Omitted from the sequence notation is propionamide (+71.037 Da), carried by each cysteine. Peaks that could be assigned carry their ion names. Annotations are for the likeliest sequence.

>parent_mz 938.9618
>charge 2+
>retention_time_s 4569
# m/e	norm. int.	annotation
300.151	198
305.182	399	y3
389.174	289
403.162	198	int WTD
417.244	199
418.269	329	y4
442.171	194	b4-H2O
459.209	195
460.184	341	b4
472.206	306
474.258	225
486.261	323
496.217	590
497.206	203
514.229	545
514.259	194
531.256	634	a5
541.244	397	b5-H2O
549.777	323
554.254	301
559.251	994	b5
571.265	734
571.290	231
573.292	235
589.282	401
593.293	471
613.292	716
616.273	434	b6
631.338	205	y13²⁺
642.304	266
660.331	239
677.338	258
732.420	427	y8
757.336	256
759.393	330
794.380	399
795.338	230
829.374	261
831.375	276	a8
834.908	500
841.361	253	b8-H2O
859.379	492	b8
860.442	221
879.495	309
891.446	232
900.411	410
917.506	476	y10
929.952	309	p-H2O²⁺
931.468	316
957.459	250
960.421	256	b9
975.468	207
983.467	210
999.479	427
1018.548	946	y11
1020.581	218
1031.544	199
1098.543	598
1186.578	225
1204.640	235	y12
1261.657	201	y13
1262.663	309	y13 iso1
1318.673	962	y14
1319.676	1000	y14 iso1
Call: GWTDVGGWTGQGGSILGTK
How sure: 99%
Modified residues: none
Calculated monoisotopic mass: 1875.9115 Da
Precursor mass error: -1.3 ppm
Backbone bonds with an ion: 9 of 18
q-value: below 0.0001
Measured neutral mass: 1875.909 Da
Order taken from the database: G1-D4, G10-Q11, G12-I15, G17-K19

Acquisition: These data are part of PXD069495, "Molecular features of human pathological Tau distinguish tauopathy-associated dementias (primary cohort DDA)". The biological material was derived from Homo sapiens. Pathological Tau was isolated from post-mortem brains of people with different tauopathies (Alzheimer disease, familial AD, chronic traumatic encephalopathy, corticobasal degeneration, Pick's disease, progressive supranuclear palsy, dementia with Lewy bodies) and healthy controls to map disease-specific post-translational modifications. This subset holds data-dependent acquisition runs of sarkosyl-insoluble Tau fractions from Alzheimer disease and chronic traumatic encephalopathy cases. Conditions of this sample: material: cerebral cortex; clinical group: chronic traumatic encephalopathy; extract: sarkosyl-insoluble fraction. The sample was digested using trypsin. The instrument used was timsTOF Pro.